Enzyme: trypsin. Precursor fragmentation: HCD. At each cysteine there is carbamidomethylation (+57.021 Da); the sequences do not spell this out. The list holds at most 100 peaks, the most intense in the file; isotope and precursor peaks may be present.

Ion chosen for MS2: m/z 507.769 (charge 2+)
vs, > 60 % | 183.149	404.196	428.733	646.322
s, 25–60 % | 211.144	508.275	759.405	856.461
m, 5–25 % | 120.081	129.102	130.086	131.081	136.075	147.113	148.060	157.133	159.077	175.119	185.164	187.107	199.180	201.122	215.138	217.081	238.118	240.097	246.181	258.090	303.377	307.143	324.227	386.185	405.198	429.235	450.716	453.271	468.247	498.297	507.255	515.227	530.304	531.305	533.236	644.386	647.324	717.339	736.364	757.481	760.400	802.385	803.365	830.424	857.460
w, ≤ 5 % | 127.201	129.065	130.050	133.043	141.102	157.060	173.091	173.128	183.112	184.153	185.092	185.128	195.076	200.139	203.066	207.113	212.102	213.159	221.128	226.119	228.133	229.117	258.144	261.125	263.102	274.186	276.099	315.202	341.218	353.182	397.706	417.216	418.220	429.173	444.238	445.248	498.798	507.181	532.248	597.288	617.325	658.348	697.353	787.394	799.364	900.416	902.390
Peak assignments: [(428.733, "y7 2+"), (404.196, "y3"), (646.322, "y5"), (183.149, "internal-PI-CO"), (211.144, "internal-PI"), (759.405, "y6"), (856.461, "y7"), (429.235, "y7 2+ iso1"), (129.102, "y1-H2O"), (147.113, "y1"), (515.227, "y4-H2O"), (159.077, "b2"), (131.081, "a2"), (647.324, "y5 iso1"), (533.236, "y4"), (258.090, "internal-PC"), (130.086, "y1-NH3"), (453.271, "internal-PILE"), (405.198, "y3 iso1"), (324.227, "internal-PIL"), (307.143, "y2"), (238.118, "b3-H2O"), (857.460, "y7 iso1"), (386.185, "y3-H2O"), (185.092, "internal-SP"), (184.153, "internal-PI-CO iso1"), (133.043, "immonium C(cam)"), (228.133, "a3")]
Proposed peptide: ASPILEPCK (confidence 99%)
Mods: only the fixed ones | Molecular formula: C44H75N11O14S | Monoisotopic mass: 1013.5216 Da | Matched intensity: 66% | Cleavages seen: 7 of 8 | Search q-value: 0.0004